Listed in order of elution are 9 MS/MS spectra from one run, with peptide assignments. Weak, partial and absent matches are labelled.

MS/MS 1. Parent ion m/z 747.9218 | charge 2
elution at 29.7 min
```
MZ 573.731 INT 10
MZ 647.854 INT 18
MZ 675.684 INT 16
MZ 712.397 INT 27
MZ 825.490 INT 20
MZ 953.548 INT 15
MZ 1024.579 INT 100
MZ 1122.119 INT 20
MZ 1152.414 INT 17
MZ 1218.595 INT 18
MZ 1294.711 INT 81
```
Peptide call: TVNGVAQLHSDILK (fairly high)
Explained intensity: 81%
Stretches of unproven order: T1-V2, N3-V5, H9-K14
Peak assignments:
* 712.397 = y6
* 825.490 = y7
* 953.548 = y8
* 1024.579 = y9
* 1294.711 = y12
* 647.854 = y12^2
* 1218.595 = b12-NH3

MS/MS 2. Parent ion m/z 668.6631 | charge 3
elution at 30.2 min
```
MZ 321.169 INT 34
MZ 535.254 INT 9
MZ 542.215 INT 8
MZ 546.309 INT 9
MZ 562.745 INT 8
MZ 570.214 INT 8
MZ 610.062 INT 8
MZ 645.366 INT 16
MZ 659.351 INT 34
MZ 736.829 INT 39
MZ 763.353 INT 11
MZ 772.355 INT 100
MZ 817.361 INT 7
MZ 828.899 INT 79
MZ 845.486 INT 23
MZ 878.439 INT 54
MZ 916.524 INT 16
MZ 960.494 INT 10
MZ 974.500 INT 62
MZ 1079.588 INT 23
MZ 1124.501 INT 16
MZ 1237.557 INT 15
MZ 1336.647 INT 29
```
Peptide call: no confident match

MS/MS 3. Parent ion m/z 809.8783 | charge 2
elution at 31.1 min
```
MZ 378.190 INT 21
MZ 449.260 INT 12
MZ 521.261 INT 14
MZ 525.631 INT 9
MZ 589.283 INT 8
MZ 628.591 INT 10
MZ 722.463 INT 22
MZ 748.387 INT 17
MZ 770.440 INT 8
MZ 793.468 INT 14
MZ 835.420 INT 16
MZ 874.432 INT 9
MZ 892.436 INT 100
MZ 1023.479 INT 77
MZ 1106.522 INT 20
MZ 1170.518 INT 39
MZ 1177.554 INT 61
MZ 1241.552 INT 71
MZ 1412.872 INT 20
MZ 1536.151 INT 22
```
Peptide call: TYIAM[Oxidation]MGSGGLTDASK (fairly high)
Explained intensity: 75%
Stretches of unproven order: T1-I3, G9-L11, T12-K16
Peak assignments:
* 521.261 = y5
* 748.387 = y8
* 835.420 = y9
* 892.436 = y10
* 1023.479 = y11
* 1170.518 = y12
* 1241.552 = y13
* 874.432 = y10-H2O
* 1106.522 = y12-CH4SO
* 1177.554 = y13-CH4SO

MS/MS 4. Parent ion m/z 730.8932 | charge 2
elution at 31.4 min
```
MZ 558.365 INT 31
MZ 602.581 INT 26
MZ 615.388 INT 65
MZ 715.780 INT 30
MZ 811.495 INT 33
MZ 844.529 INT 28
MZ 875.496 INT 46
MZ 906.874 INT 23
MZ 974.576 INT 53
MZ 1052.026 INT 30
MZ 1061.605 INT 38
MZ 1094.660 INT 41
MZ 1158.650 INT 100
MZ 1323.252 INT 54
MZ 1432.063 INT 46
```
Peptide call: TSNPSVM[Oxidation]LGAGLVAK (fairly high)
Explained intensity: 58%
Stretches of unproven order: T1-N3, M7-L8, A10-K15
Peak assignments:
* 558.365 = y6
* 615.388 = y7
* 875.496 = y9
* 974.576 = y10
* 1061.605 = y11
* 1158.650 = y12
* 1094.660 = y12-CH4SO

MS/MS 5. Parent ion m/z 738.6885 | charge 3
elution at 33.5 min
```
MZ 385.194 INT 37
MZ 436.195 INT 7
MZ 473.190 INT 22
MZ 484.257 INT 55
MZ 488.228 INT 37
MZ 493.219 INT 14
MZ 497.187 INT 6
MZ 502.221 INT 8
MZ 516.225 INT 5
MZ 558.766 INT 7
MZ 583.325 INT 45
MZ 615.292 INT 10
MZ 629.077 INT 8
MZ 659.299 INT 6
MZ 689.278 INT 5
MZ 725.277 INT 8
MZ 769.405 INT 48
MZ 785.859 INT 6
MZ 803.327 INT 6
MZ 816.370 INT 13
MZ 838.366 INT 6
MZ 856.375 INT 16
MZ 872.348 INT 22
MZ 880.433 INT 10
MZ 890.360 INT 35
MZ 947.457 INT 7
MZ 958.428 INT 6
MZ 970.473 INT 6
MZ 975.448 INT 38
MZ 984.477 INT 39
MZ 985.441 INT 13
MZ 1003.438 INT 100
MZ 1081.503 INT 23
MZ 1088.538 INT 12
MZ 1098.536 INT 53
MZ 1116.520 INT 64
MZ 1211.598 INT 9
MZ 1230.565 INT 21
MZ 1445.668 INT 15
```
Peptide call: no peptide assigned

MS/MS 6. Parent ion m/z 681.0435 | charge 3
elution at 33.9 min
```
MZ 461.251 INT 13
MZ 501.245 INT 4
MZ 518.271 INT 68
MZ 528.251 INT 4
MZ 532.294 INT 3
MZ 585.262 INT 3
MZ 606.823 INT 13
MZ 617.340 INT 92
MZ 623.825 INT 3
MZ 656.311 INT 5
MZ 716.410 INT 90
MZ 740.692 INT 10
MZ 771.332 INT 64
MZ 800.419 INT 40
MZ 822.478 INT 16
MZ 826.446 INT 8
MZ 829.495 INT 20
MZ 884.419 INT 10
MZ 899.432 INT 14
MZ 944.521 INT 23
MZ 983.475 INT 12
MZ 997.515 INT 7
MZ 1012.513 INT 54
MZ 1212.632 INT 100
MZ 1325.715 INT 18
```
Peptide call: TVLKPPGEFGADIVVGSAQR (fairly high)
Explained intensity: 72%
Stretches of unproven order: T1-K4, P5-E8, F9-A11, S17-R20
Peak assignments:
* 461.251 = y4
* 518.271 = y5
* 617.340 = y6
* 716.410 = y7
* 829.495 = y8
* 944.521 = y9
* 800.419 = y16^2
* 822.478 = b8
* 1212.632 = b12
* 606.823 = b12^2
* 1325.715 = b13
* 501.245 = y5-NH3
* 528.251 = int(PPGEF)

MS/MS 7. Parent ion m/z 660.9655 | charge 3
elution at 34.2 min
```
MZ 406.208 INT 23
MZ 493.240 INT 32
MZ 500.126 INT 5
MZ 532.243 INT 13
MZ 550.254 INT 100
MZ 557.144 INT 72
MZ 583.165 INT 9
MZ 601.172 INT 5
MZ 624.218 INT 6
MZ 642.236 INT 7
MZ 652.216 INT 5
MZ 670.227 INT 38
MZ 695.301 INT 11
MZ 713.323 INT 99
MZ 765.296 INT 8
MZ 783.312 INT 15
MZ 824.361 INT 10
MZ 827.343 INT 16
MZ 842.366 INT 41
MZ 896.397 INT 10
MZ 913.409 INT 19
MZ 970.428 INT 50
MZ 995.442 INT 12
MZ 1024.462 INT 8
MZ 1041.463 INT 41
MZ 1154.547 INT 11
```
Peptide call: SSGEDTIILAGAEYGSGSSR with an aluminium ion in place of three protons (+23.958 Da); the site is not settled (fairly high)
Peak assignments:
* 406.208 = y4
* 493.240 = y5
* 550.254 = y6
* 713.323 = y7
* 842.366 = y8
* 913.409 = y9
* 970.428 = y10
* 1041.463 = y11
* 1154.547 = y12
* 500.126 = b5
* 601.172 = b6
* 827.343 = b8
* 532.243 = y6-H2O
* 695.301 = y7-H2O
* 824.361 = y8-H2O
* 896.397 = y9-NH3
* 583.165 = b6-H2O

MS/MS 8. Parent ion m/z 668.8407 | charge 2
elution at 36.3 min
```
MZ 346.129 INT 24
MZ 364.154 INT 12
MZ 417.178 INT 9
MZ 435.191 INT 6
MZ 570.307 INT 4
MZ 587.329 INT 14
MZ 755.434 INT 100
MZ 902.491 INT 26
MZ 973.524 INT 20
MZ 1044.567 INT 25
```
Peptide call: EYAAFPAPW[Oxidation]LR (low); alternatively EYAAFPAP[Oxidation]WLR (very low)
The fragments leave the site open.
Peak assignments for the first candidate:
* 587.329 = y4
* 755.434 = y6
* 902.491 = y7
* 973.524 = y8
* 1044.567 = y9
* 364.154 = b3
* 435.191 = b4
* 570.307 = y4-NH3
* 417.178 = b4-H2O

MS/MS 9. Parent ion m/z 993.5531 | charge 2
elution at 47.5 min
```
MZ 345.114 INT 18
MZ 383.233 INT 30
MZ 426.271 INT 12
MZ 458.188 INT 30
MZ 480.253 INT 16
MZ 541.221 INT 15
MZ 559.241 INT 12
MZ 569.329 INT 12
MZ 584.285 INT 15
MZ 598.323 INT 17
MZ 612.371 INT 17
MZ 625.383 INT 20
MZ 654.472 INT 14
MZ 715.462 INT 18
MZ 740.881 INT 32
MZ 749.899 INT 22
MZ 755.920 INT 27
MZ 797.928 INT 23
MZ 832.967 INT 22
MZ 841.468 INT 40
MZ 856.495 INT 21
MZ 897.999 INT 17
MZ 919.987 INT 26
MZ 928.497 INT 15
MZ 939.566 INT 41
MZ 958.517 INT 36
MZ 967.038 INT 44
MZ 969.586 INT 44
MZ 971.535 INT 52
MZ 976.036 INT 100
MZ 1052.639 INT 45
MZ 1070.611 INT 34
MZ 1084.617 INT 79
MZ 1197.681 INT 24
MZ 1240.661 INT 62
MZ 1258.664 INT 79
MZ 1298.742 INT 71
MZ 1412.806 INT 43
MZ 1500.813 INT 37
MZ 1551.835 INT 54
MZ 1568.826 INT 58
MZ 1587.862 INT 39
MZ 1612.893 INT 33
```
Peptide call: VNVLEYAIDIAGSLE[Methyl]PIR (very low); alternatively VNVLEYAIDIAGSLEPIR[Methyl] (very low)
The fragments leave the site open.
Peak assignments for the first candidate:
* 856.495 = y8
* 969.586 = y9
* 1084.617 = y10
* 1197.681 = y11
* 426.271 = b4
* 1258.664 = b12
* 1240.661 = b12-H2O

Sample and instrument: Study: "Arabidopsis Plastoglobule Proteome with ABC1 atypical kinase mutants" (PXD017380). The sample was taken from Arabidopsis thaliana. The study asks how loss of ABC1 atypical kinases changes the protein composition of chloroplast plastoglobules and thylakoids in Arabidopsis. Wild type and null mutants abc1k1, abc1k3 and abc1k6 were grown on soil, and plastoglobule and thylakoid proteins were separated on two gels (biological replicates). Each lane was cut into gel slices and analysed by label-free LC-MS/MS. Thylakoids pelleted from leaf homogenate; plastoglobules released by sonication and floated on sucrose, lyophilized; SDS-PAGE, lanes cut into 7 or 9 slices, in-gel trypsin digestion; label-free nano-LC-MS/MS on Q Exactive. Conditions of this sample: strain: Col-0; time: 2.5 weeks growth; medium: soil, 16 hour photoperiod. For digestion, trypsin was used. Spectrometer: Q Exactive.